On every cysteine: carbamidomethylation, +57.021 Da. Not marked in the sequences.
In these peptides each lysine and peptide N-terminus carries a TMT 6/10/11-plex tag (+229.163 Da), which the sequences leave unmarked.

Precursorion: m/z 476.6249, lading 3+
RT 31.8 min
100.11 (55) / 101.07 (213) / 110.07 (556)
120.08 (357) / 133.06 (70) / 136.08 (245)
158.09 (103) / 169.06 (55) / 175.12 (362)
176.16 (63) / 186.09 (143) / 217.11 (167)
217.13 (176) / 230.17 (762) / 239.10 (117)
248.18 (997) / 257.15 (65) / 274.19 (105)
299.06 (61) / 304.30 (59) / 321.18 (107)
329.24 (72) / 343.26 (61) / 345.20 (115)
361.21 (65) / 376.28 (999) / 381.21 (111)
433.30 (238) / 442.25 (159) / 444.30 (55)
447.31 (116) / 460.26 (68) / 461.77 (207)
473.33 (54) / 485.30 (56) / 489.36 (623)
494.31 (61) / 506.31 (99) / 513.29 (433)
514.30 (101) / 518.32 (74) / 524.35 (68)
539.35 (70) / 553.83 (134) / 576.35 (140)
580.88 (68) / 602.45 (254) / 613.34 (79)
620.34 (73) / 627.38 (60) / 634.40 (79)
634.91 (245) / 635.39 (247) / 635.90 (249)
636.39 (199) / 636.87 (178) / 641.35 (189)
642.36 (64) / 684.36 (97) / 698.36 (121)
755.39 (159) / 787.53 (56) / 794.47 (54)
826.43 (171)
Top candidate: DPAQGQLLK
Estimated probability: 99%
Modifications: only the fixed ones | Calculated monoisotopic mass: 1426.8550 Da | Bonds covered: 8 of 8 | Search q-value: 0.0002 | Taxon: Rattus norvegicus | Precursor neutral mass: 1426.853 Da | Residues whose order the peaks leave open: none
Fragment matches: y1+ (376.28), y2+ (489.36), y3+ (602.45), y5+ (787.53), b1+ (345.20), b2+ (442.25), b3+ (513.29), b4+ (641.35), b5+ (698.36), b6+ (826.43), a3+ (485.30), imm Q (101.07), tag ion (230.17)

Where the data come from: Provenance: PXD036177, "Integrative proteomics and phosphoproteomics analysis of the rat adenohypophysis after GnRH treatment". organism=Rattus norvegicus. Recorded for this sample: material: adenohypophysis; multiplexed conditions: negative control and GnRH (gonadorelin) treated. The proteins were cleaved with trypsin. Fragment spectra were generated by HCD and measured on Q Exactive HF.